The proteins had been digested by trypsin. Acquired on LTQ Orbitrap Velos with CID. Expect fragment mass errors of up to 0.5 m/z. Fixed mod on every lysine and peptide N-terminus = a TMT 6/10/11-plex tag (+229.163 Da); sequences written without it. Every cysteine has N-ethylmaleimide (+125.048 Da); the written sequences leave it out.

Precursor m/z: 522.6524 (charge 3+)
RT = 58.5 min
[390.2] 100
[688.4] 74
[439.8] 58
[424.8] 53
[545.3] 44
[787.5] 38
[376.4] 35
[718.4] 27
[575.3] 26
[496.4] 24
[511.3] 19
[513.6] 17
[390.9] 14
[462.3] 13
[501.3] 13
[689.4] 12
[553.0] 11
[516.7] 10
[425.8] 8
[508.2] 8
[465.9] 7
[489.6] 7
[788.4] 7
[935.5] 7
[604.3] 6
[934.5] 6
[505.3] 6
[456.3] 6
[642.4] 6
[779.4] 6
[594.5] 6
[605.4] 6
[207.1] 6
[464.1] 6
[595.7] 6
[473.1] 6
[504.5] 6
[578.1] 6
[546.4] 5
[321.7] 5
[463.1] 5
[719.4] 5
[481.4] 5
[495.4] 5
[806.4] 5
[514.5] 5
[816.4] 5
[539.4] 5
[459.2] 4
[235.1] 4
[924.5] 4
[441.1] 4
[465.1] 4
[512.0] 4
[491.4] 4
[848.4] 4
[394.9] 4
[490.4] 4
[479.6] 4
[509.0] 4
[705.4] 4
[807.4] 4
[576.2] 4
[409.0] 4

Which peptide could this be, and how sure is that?
TTIPHVLLTWR - 0.99

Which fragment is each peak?
ion	m/z
y3+	462.3
y4+	575.3
y5+	688.4
y6+	787.5
y7+	924.5
y8++	511.3
b3+	545.3
b4+	642.4
b5+	779.4
b5++	390.2
b6++	439.8
b7++	496.4
b8++	553.0
precursor-H2O+++	516.7
y3+ iso1	463.1
b3+ iso1	546.4
y4+ iso1	576.2
y5+ iso1	689.4
y6+ iso1	788.4

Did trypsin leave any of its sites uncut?
There are none.

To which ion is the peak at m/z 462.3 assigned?
Ion y3+ is the peak at m/z 462.3: the last 3 residues (TWR), charge 1+.